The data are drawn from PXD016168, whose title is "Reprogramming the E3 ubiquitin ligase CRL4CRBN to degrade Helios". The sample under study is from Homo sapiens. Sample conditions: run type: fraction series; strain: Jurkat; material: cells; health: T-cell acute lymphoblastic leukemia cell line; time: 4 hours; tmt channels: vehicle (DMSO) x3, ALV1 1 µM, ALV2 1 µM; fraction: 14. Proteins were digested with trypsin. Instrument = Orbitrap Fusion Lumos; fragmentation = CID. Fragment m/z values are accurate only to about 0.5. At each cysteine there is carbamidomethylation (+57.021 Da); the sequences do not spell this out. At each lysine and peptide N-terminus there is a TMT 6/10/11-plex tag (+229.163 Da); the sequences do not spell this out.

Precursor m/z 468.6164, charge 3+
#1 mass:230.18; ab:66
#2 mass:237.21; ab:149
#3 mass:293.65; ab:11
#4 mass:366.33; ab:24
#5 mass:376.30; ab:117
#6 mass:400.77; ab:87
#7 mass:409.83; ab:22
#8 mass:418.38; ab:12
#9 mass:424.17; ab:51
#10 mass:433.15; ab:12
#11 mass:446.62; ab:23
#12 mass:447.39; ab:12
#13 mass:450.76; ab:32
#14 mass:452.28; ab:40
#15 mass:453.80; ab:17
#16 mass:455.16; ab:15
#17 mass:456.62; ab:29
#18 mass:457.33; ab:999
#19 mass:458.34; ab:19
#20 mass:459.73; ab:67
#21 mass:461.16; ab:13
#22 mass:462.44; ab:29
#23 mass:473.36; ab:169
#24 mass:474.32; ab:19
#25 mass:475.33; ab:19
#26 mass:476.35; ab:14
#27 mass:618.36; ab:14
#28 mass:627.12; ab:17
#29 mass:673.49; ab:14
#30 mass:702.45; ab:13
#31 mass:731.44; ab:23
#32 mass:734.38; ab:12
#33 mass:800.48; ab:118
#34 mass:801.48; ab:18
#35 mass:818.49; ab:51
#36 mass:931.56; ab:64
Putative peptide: M(ox)QVVPLDK (0.70)
Measured neutral mass: 1402.827 Da
Assigned peaks: {"y2-H2O^2": 237.21, "y1": 376.30, "y5^2 or b5^2": 400.77, "y6^2": 450.76, "b6^2": 457.33, "y2-H2O": 473.36, "y2-H2O iso1": 474.32, "y5 or b5": 800.48}